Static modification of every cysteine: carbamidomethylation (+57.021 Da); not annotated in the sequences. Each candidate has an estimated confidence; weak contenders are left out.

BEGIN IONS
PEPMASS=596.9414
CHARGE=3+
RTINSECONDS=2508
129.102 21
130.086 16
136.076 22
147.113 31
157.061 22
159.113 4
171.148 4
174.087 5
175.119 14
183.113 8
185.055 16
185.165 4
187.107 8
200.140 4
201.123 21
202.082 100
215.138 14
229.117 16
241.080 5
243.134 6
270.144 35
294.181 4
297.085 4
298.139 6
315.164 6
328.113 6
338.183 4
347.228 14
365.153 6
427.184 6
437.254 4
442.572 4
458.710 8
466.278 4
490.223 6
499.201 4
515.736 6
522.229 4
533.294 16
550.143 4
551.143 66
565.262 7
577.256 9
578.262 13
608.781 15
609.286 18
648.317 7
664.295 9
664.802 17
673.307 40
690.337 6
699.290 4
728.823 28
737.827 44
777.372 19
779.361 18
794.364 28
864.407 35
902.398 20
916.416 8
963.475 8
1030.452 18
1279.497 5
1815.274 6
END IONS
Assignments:
- 147.113: y1
- 347.228: y3
- 533.294: y5
- 648.317: y6
- 779.361: y7
- 916.416: y8
- 458.710: y8++
- 1030.452: y9
- 515.736: y9++
- 565.262: y10++
- 608.781: y11++
- 673.307: y12++
- 737.827: y13++
- 794.364: y14++
- 202.082: b2
- 315.164: b3
- 129.102: y1-H2O
- 130.086: y1-NH3
- 664.295: y12-H2O++
- 664.802: y12-NH3++
- 728.823: y13-H2O++
- 185.055: b2-NH3
- 298.139: b3-NH3
- 427.184: b4-NH3
- 174.087: a2
- 159.113: int. SV-CO
- 183.113: int. SL-H2O
- 187.107: int. SV
- 201.123: int. SL
- 215.138: int. IE-CO
- 243.134: int. IE
- 609.286: y11++ 13C
First choice: SNIEESVNHMDGESLK (prob. 0.99)
PTMs: none | Elemental formula: C72H117N21O30S | Precursor mass error: +1.6 ppm | Protein's organism: Homo sapiens | Measured neutral mass: 1787.802 Da

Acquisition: Sample source (organism): Homo sapiens. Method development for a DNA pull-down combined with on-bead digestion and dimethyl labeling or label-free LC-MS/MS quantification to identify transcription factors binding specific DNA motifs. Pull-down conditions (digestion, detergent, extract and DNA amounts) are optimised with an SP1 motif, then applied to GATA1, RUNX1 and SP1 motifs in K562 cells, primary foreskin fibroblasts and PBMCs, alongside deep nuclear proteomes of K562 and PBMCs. Fragmented using HCD.